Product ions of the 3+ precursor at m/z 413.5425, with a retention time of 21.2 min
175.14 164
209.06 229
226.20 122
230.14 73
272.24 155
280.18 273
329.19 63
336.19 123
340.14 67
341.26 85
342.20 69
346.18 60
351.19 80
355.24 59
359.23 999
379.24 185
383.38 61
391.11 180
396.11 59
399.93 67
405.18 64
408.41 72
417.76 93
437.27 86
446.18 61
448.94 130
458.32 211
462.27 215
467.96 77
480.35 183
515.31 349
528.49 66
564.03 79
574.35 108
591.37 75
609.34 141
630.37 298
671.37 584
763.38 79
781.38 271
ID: AHAVTEDGVSPR
Confidence in the match: very strong, 99%
Modified residues: none; Chemical formula: C51H83N17O19; Theoretical neutral mass: 1237.6051 Da; Matched intensity: 64%
Peak identities: [(175.14, "y1"), (209.06, "b2"), (272.24, "y2"), (280.18, "b3"), (341.26, "y3-H2O"), (359.23, "y3"), (379.24, "b4"), (391.11, "b8 2+"), (458.32, "y4"), (462.27, "b5-H2O"), (480.35, "b5 or y9 2+"), (515.31, "y5"), (591.37, "b6-H2O"), (609.34, "b6"), (630.37, "y6"), (763.38, "b8-H2O"), (781.38, "b8")]

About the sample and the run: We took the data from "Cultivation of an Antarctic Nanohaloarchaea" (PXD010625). Sample conditions: run type: fraction series; organism: Candidatus Nanohaloarchaeum antarcticus with Halorubrum lacusprofundi (enrichment co-culture); material: cells (whole cell protein extract); extract: SDS-PAGE gel slice, in-gel trypsin digest; fraction: gel slice 95-175 kDa. Cleavage enzyme: trypsin. Acquisition was done on Orbitrap Fusion Lumos. Fragment masses are of low resolution, good to about 0.5 m/z.